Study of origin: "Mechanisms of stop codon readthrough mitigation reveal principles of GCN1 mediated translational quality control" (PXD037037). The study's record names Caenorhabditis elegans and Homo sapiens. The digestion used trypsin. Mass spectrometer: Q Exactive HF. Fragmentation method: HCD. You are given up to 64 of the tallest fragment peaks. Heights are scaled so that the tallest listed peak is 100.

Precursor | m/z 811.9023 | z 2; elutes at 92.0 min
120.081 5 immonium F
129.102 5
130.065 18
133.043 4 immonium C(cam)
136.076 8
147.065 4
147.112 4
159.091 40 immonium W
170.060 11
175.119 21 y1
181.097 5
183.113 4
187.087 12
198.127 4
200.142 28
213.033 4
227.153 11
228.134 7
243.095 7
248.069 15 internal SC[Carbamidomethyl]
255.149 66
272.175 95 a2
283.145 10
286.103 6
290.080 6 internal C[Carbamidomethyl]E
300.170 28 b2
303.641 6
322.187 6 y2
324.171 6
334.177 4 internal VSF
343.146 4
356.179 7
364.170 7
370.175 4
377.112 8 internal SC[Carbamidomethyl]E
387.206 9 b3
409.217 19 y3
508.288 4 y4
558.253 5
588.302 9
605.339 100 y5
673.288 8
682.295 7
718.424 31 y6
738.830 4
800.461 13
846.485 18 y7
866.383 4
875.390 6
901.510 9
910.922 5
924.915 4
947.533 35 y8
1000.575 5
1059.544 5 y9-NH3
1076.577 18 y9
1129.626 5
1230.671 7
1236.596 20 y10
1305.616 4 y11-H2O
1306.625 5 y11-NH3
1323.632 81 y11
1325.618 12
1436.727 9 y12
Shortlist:
1) WLSC[Carbamidomethyl]ETQLPVSFR, probability 0.99
Calculated monoisotopic mass: 1621.7923 Da
Explained intensity: 63%
Source protein: U5 small nuclear ribonucleoprotein 200 kDa helicase (SNRNP200, O75643)
Position in protein: 1275-1287
Measured neutral mass: 1621.790 Da
Residues whose order the peaks leave open: none